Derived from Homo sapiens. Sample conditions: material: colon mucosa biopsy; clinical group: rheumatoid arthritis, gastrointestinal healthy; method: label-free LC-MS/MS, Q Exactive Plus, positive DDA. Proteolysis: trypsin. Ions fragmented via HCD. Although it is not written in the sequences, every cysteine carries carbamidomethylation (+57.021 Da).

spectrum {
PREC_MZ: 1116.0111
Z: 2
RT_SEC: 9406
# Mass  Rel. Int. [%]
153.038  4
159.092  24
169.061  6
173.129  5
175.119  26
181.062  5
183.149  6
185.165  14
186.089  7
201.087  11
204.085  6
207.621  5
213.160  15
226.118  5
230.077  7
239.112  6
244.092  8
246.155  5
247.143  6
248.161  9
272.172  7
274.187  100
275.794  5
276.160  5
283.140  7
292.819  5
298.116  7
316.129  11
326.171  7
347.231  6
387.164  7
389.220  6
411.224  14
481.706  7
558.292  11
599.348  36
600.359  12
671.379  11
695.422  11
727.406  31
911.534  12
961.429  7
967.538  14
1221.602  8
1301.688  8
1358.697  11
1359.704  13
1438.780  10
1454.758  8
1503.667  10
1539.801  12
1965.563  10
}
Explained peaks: y1 +R (175.119), y2 +V (274.187), y3 +D (389.220), y5 +PL (599.348), y7 +GA (727.406), y9 +AL (911.534), y13 (1301.688), y14 +G (1358.697), b2-H2O (169.061), int(AGG) (186.089), int(GAP) (226.118), int(GGD) (230.077), int(GDA) (244.092), int(PLD) (326.171), y14 M+1 (1359.704)
Putative peptide: EGEAGGDAGQ[+0.9840]GGGFEALGAPLDVR (0.70) / EGEAGGDAGQGGGFEALGAPLDVR isolated at M+1 (0.15)
The 1 Da shift has two readings: isotope or deamidation.
Organism: Homo sapiens | Measured neutral mass: 2230.008 Da